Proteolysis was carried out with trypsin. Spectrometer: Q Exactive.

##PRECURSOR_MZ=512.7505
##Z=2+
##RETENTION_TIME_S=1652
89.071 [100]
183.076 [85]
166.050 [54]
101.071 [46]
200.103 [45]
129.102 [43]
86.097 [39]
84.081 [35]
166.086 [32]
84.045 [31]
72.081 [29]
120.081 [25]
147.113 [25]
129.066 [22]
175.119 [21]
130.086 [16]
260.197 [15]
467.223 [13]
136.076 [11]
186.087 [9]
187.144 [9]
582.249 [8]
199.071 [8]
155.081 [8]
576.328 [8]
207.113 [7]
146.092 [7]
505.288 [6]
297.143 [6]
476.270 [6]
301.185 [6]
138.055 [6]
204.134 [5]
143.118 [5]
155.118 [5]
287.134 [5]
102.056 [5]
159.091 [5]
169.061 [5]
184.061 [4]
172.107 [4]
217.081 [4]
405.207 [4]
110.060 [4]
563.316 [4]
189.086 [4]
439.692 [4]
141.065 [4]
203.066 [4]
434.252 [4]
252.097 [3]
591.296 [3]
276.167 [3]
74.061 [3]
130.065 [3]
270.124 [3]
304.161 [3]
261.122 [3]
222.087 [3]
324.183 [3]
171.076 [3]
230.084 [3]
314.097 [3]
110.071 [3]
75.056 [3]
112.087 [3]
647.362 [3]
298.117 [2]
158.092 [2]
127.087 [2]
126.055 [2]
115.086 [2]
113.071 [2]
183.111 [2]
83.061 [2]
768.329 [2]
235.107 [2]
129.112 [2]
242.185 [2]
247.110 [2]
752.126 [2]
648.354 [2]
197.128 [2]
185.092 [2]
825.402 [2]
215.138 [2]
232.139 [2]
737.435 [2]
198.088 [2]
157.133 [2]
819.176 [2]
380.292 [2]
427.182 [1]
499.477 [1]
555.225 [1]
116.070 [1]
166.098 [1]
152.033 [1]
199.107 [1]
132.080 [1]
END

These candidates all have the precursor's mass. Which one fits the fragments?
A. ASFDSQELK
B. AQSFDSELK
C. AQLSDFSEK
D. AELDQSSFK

It's B: AQSFDSELK. Compare the matched b and y ions: 2 for A, 7 for B, 3 for C and 1 for D.

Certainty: 0.99
Annotated peaks: imm. E-H2O 84.045 | imm. K-NH3 84.081 | imm. L/I 86.097 | imm. Q 101.071 | imm. E 102.056 | imm. F 120.081 | y1-H2O 129.102 | y1-NH3 130.086 | y1 147.113 | a2 172.107 | b2-NH3 183.076 | b2 200.103 | y2-H2O 242.185 | y2 260.197 | b3 287.134 | y4 476.270 | y5 591.296 | y7 825.402